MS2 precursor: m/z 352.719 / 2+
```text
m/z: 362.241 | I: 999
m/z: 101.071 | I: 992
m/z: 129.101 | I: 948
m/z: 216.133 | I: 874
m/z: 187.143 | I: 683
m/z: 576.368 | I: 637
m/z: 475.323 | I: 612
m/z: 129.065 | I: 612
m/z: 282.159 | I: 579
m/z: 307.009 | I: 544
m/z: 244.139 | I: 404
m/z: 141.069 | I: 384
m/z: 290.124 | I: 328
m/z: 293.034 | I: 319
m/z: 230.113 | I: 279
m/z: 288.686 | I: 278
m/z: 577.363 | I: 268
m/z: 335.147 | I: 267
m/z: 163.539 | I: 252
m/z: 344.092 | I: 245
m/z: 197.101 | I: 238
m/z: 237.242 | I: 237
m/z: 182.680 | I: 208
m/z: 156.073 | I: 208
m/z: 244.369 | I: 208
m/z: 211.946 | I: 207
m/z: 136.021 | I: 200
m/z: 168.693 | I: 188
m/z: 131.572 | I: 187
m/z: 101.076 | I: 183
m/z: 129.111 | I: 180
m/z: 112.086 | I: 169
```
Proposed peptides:
- GATISKK, probability 80%
- something else, probability 20%
Labelled peaks:
* 362.24 = y3+
* 101.07 = a2+
* 129.10 = y1-H2O+
* 576.37 = y5+
* 475.32 = y4+
* 129.07 = b2+
* 230.11 = b3+
* 288.69 = y5++

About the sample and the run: Species of origin: Homo sapiens. Sample details: material: sperm; extract: acid-extracted protamines, gel bands of protamine 1 and 2. Enzymatic digestion was performed using trypsin. What were the spectra measured on? Orbitrap Fusion Lumos.